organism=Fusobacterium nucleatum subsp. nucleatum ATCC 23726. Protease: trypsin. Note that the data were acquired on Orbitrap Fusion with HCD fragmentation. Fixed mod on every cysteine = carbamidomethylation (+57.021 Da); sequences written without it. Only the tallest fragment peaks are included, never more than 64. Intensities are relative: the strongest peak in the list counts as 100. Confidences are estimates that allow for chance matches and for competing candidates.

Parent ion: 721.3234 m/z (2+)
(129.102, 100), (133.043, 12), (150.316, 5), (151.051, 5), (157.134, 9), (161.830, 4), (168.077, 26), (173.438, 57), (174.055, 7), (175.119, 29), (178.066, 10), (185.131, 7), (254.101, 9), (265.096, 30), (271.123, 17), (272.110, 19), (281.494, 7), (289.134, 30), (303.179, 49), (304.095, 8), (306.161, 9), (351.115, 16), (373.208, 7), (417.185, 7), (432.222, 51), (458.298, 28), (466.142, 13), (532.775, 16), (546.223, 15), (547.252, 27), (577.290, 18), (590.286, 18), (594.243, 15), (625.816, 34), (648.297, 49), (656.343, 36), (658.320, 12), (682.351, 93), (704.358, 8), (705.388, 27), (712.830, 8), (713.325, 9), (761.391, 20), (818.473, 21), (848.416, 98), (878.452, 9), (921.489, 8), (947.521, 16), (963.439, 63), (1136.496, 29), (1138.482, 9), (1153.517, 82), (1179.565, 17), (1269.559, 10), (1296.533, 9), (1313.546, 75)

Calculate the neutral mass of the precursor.
It comes to 1440.632 Da, via (m/z − 1.00728) × 2.

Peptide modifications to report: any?
Yes. What should be reported: oxidation to kynurenine on W3.

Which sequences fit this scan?
KCW(kyn)DSLTDEQR (very likely, 90%)

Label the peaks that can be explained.
ion	m/z
y7	848.42
y9	1153.52
y10	1313.55
y8	963.44
y3	432.22
y5	648.30
y2	303.18
b2	289.13
y1	175.12
y9-NH3	1136.50
y4	547.25
y6	761.39
b2-NH3	272.11
b2-H2O	271.12
int. CW(kyn)	351.12
b4	594.24
int. CW(kyn)D	466.14
imm. C(cam)	133.04
y10-NH3	1296.53

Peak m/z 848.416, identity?
The peak at m/z 848.416 belongs to y7, i.e. the last 7 residues (SLTDEQR), charge 1+.

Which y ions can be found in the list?
y1, y2, y3, y4, y5, y6, y7, y8, y9 and y10.

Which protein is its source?
Bacterial extracellular solute-binding protein, family 7 (HMPREF0397_0438, D5RB53), residues 256 to 266.

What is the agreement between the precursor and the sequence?
Taking 721.3224 as the calculated m/z, the error equals +1.3 ppm.